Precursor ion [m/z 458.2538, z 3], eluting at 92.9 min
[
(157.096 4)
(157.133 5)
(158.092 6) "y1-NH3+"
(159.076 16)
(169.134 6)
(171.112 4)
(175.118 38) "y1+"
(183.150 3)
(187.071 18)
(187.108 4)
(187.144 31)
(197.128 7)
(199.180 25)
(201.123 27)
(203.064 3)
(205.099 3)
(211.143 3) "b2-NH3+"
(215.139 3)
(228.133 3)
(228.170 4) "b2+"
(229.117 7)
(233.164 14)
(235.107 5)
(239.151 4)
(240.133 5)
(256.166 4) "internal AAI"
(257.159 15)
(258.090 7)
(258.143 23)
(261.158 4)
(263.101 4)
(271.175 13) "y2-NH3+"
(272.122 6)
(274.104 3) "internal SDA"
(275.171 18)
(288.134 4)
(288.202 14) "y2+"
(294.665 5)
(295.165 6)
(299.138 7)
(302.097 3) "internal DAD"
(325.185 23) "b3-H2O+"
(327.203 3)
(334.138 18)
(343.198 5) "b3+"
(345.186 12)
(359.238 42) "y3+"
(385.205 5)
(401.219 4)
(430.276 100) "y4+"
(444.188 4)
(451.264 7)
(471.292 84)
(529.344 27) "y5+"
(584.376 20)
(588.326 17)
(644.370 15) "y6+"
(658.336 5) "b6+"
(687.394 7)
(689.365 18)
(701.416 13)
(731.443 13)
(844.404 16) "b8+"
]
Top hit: VKDLSDADVAAIR 75% or VKDLSDADVAALR 25%
The sequence fits with Ile and with Leu.

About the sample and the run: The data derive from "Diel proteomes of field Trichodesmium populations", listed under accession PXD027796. Sample conditions: organism: Trichodesmium; material: colonies of mixed morphology; setting: open ocean surface, subtropical Atlantic; extract: SDS protein extract, tryptic digest. The digesting enzyme was trypsin. The measurements were made on Q Exactive HF.